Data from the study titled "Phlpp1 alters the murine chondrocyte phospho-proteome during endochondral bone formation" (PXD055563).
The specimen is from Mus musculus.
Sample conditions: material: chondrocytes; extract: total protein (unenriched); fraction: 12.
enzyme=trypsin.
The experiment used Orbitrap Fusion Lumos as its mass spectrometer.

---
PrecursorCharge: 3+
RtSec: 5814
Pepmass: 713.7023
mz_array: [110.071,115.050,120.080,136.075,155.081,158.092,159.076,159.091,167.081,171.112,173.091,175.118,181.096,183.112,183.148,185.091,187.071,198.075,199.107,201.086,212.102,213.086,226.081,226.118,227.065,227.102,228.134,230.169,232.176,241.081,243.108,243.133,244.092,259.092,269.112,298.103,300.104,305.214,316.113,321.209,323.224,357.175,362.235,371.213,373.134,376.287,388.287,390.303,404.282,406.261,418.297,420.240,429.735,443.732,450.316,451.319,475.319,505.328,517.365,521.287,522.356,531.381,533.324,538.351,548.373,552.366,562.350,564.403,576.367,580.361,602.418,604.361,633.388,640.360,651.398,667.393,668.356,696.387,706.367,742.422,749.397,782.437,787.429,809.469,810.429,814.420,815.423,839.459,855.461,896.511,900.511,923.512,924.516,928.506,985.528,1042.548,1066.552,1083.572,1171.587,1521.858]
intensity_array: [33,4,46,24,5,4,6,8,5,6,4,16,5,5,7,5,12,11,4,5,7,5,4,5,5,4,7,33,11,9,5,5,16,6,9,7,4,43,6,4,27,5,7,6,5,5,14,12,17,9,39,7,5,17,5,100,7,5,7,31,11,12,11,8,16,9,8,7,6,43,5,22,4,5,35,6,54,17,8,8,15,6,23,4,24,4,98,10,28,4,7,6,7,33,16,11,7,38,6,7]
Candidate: (tmtpro)-TDFFIGGEEGMAEK(tmtpro) - 0.99
Mods: a TMTpro tag on the N-terminus and a TMTpro tag on K14 | Formula: C83[13C]14H149N17[15N]4O30S | Matched intensity: 46% | Bonds covered: 13 of 13 | From protein: Nuclear migration protein nudC (Nudc, O35685) | Residues: 40-53 | Taxon: Mus musculus | Precursor neutral mass: 2138.085 Da | Residues the ladder does not order: none
Peak labels: 451.319 y1, 815.423 b4, 668.356 b3, 120.080 Imm-F, 305.214 cleaved tag, 580.361 y2, 651.398 y3, 928.506 b5, 521.287 b2, 787.429 a4, 985.528 b6, 244.092 internal GGE, 1042.548 b7, 839.459 y5, 406.261 b1, 562.350 y2-18, 228.134 internal IGG, 900.511 a5, 298.103 internal GEE-18, 782.437 y4, 1171.587 b8, 316.113 internal GEE, 373.134 internal GGEE, 640.360 a3, 357.175 internal IGGE, 226.081 internal GGE-18, 633.388 y3-18